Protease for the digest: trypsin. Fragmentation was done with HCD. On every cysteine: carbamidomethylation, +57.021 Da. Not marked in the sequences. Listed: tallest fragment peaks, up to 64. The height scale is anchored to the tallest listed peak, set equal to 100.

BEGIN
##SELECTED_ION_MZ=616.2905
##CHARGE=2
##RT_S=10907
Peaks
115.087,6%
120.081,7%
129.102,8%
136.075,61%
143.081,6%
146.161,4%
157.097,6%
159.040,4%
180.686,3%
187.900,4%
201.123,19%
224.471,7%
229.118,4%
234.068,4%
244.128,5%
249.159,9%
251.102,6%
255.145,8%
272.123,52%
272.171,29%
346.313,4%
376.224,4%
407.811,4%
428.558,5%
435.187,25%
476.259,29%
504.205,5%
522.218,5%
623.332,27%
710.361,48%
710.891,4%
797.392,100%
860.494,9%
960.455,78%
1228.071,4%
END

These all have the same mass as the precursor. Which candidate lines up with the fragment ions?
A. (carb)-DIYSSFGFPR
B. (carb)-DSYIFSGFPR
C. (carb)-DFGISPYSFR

Answer: A
Series b and y, matched ions: 10 for A, 5 for B and 1 for C.

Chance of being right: 0.99
Assignments: {"120.081": "immonium F", "136.075": "immonium Y", "159.040": "b1", "244.128": "a2", "251.102": "int YS", "255.145": "y2-NH3", "272.123": "b2", "272.171": "y2", "435.187": "b3", "476.259": "y4", "504.205": "b4-H2O", "522.218": "b4", "623.332": "y5", "710.361": "y6", "797.392": "y7", "960.455": "y8"}